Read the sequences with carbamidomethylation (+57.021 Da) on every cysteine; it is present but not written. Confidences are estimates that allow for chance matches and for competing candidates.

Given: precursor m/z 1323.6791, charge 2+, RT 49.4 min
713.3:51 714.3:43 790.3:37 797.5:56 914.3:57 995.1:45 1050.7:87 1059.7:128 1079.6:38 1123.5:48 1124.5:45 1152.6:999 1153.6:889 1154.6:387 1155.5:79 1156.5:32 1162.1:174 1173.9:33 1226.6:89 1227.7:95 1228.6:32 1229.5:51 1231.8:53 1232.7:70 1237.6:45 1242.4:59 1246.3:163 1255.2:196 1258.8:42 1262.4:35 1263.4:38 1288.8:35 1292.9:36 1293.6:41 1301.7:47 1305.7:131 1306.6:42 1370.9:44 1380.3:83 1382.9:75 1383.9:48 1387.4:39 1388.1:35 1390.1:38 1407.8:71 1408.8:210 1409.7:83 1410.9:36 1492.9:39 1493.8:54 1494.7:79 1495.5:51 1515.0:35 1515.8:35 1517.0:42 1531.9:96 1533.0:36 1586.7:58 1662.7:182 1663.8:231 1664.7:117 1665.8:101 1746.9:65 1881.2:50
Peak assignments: 1531.9: y14, 1746.9: y17, 995.1: y19^2+, 1059.7: y20^2+, 1162.1: b22^2+, 1246.3: b24^2+, 1050.7: y20-H2O^2+, 1293.6: b13-H2O, 1533.0: y14 iso1
Sequences that fit:
1. TAQLDEELGGTPVQSRVVQGKEPAH | high
Chemical formula: C112H184N34O40
Precursor error: +1.0 ppm
Matched intensity: 13%
Protein: Gelsolin (GSN, P06396)
Residues: 510-534
Taxon: Homo sapiens
Order taken from the database: T1-D5, E7-L8, G9-T11, P12-E22, P23-A24

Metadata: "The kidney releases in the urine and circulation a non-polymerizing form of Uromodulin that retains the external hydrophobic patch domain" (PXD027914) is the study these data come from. The analysed material came from Homo sapiens. Sample details: method: Orbitrap Fusion Lumos, chymotrypsin digest, CID. The sample was digested using chymotrypsin. The data were collected using CID fragmentation. MS2 resolution: low (0.5 m/z tolerance).